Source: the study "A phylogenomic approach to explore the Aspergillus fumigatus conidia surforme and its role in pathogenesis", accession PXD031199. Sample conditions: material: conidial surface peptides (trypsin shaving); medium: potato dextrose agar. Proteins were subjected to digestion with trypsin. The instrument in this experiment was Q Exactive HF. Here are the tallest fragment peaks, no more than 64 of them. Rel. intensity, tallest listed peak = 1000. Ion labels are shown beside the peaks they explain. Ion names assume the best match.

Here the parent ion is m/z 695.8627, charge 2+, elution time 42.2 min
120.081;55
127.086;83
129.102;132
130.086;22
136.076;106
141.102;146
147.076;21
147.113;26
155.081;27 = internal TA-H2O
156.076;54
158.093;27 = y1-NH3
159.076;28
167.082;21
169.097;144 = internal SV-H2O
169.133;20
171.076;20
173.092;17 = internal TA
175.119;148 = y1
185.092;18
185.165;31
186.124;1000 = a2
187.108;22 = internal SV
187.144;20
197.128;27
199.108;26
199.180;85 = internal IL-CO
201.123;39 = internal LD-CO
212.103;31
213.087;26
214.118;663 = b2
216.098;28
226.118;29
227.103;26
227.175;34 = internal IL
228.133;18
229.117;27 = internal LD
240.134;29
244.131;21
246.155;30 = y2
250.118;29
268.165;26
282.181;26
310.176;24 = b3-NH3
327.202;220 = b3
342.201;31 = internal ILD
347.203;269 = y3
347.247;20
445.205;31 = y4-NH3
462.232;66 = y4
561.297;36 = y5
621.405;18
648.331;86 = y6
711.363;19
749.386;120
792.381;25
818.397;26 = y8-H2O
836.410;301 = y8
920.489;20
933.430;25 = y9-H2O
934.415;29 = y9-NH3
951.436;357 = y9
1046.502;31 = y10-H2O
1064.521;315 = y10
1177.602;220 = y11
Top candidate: NVILDSTSVDTAR - 99%
PTMs: none
Theoretical neutral mass: 1389.7100 Da
Mass error: +0.6 ppm
Matched intensity: 76%
Bonds covered: 10 of 12
Precursor neutral mass: 1389.711 Da
Order not fixed by the main ion series: N1-V2, S6-T7